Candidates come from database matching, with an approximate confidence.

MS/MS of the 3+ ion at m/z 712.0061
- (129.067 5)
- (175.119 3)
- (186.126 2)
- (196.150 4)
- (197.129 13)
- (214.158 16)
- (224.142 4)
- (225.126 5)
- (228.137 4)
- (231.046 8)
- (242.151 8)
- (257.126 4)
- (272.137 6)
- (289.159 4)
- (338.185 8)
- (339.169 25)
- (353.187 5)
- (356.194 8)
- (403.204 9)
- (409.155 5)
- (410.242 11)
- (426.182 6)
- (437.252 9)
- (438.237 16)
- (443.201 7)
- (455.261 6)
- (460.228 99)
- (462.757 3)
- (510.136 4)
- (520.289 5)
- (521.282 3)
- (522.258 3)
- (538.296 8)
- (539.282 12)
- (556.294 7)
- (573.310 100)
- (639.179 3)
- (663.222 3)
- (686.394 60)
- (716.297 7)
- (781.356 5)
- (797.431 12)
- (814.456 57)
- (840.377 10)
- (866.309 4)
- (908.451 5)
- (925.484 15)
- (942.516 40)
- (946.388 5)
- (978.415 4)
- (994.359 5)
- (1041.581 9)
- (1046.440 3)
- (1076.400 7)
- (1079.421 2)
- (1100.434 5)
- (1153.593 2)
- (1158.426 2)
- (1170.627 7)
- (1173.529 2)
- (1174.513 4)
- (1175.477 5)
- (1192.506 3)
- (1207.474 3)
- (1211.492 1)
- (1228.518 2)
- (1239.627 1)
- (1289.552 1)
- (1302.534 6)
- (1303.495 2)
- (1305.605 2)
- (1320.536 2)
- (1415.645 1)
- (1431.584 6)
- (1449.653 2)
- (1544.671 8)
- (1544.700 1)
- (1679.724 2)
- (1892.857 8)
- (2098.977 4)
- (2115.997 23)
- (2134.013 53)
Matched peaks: 175.119 y1; 214.158 a2; 224.142 b2-H2O; 225.126 b2-NH3; 228.137 int IN; 242.151 b2; 257.126 int QQ; 272.137 y2-NH3; 289.159 y2; 338.185 b3-H2O; 339.169 b3-NH3; 356.194 b3; 403.204 y3; 437.252 b4-H2O; 438.237 b4-NH3; 443.201 y4-NH3; 455.261 b4; 460.228 y4; 510.136 int TC[+305.0682]; 538.296 b5-H2O; 539.282 b5-NH3; 556.294 y5-NH3; 573.310 y5; 639.179 int TC[+305.0682]E; 686.394 y6; 797.431 y7-NH3; 814.456 y7; 840.377 y12(2+); 925.484 y8-NH3; 942.516 y8; 946.388 b6-H2O; 1041.581 y9; 1076.400 b7-NH3; 1153.593 y10-NH3; 1170.627 y10; 1175.477 b8-NH3; 1192.506 b8; 1302.534 b9-H2O; 1320.536 b9; 1431.584 b10-NH3; 1544.671 b11-NH3; 1679.724 y12; 1892.857 y14; 2134.013 p
Best candidate: QINVTC[+305.0682]EVQQLLGNNR
Estimated confidence: good
Modified residues: glutathionylation on C6
Chemical formula: C85H144N28O32S2
Precursor error: +1.0 ppm
Bonds covered: 13 of 15
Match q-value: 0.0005
Order not shown by the fragments: Q1-I2, T5-C6

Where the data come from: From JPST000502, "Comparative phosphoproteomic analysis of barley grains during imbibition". Embryos from imbibed half-grains were extracted in 8 M urea, digested with Lys-C and trypsin, and SDB-XC desalted. Phosphopeptides were enriched by HAMMOC titania tips and analysed by LC-MS/MS on a TripleTOF 5600. Experimental condition: organism: Hordeum vulgare; strain: Golden Promise; material: embryo; extract: phosphopeptide enrichment (HAMMOC, titania). The protein sample was treated with trypsin for digestion. Measurements were performed with TripleTOF 5600 as the instrument.